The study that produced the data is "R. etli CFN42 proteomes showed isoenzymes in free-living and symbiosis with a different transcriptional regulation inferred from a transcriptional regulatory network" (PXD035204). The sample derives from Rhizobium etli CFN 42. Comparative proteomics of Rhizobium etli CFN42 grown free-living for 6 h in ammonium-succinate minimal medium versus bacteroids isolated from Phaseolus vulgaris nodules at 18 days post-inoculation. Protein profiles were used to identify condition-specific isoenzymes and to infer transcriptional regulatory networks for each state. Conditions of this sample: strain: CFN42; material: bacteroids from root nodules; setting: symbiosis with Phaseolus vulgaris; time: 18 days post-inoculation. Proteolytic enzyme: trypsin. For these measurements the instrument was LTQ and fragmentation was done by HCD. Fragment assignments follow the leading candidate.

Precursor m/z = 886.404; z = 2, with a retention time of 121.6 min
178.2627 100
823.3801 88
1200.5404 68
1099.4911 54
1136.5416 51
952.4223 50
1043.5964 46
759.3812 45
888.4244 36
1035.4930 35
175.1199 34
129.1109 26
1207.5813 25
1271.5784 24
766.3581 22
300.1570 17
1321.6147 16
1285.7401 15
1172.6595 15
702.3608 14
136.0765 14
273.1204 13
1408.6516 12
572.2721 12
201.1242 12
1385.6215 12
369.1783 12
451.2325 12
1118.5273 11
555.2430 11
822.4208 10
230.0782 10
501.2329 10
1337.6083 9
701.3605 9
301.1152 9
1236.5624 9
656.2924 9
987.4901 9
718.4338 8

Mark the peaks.
- y1 +R, 175.1199
- y3 +FE, 451.2325
- y6 +PAM[+15.9949], 766.3581
- y7 +G, 823.3801
- y8 +E, 952.4223
- y9 +F, 1099.4911
- y10 +T, 1200.5404
- y11 +A, 1271.5784
- y12 +N, 1385.6215
- b3 +ADL, 300.1570
- b5 +SN, 501.2329
- b6 +A, 572.2721
- y6-CH4SO, 702.3608
- y7-CH4SO, 759.3812
- y8-CH4SO, 888.4244
- y9-CH4SO, 1035.4930
- y10-CH4SO, 1136.5416
- y11-CH4SO, 1207.5813
- y12-CH4SO, 1321.6147
- y13-CH4SO, 1408.6516
- b4-H2O, 369.1783
- b6-NH3, 555.2430
- b7-NH3, 656.2924
- int LS, 201.1242
- int SNA, 273.1204

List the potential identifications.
{"ADLSNATFEGPAM[+15.9949]FER": "99%"}

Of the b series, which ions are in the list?
b3, b5 and b6.

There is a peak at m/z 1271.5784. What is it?
The ion observed at m/z 1271.5784 is y11. It represents the last 11 residues (ATFEGPAMFER), charge 1+.